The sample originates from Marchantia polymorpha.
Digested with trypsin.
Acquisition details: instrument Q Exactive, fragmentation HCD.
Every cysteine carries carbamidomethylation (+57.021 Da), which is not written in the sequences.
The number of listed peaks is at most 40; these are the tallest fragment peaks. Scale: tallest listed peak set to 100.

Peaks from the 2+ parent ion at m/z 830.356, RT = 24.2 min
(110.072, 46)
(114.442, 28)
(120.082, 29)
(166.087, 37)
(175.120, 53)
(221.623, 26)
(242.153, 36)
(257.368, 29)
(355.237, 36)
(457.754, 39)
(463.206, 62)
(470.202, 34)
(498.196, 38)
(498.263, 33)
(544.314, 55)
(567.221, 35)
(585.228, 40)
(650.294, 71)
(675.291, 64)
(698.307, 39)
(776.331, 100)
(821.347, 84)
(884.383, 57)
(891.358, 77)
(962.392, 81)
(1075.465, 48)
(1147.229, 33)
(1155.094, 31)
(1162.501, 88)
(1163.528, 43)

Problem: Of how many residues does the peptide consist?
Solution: Its length is 15 residues.

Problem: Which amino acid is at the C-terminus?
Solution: R (arginine).

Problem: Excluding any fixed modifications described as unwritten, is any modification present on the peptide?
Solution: No, there is none to report.

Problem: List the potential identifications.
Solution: STGDHSLADTPDCQR (99%)

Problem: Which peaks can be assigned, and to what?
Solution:
776.331  y6+
1162.501  y10+
821.347  parent-H2O++
962.392  y8+
891.358  y7+
650.294  y11++
675.291  y5+
463.206  y3+
884.383  b9+
175.120  y1+
1075.465  y9+
110.072  imm. H
585.228  b6+
698.307  b7+
498.196  b5+
567.221  b6-H2O+

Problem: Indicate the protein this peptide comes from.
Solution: Alkaline/neutral invertase (AXG93_2528s2080, A0A176WNW2), residues 253 to 267.

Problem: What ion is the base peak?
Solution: m/z 776.331 is assigned as y6+, that is, the last 6 residues (TPDCQR), charge 1+.